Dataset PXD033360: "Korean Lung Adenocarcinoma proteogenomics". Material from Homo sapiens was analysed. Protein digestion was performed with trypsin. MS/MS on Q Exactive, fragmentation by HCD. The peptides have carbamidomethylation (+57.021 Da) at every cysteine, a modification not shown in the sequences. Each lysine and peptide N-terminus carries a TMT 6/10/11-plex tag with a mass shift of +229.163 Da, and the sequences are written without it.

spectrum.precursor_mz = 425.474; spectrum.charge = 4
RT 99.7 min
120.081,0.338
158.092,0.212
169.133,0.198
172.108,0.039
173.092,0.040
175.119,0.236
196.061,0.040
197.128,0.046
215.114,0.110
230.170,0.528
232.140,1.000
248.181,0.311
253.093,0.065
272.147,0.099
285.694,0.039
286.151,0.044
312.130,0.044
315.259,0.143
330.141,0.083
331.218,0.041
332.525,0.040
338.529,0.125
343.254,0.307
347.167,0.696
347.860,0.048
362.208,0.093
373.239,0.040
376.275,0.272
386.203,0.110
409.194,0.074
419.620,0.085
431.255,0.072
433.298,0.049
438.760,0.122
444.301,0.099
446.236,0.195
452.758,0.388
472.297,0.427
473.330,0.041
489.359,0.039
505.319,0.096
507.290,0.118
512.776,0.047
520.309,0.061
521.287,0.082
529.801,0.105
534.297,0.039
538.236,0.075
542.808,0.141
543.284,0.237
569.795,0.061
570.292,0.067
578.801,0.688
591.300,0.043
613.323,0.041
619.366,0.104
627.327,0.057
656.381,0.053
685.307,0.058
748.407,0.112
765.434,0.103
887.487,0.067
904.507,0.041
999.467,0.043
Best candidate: LEFERHDPVDGR
Conf.: firm
Elemental formula: C71[13C]4H116N21[15N]O23 | Intensity explained: 74% | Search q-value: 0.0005 | Species: Homo sapiens | Residues the ladder does not order: none
Peak assignments: 175.12 y1+, 232.14 y2+, 347.17 y3+, 446.24 y4+, 543.28 y5+, 272.15 y5++, 343.25 b1+, 472.30 b2+, 619.37 b3+, 748.41 b4+, 904.51 b5+, 452.76 b5++, 521.29 b6++, 347.86 b6+++, 578.80 b7++, 386.20 b7+++, 627.33 b8++, 158.09 y1-NH3+, 215.11 y2-NH3+, 330.14 y3-NH3+, 887.49 b5-NH3+, 512.78 b6-NH3++, 569.80 b7-H2O++, 570.29 b7-NH3++, 315.26 a1+, 444.30 a2+, 169.13 internal-PV-CO, 197.13 internal-PV, 253.09 internal-HD, 286.15 internal-ER, 409.19 internal-RHD, 538.24 internal-ERHD, 120.08 immonium F, 230.17 tag ion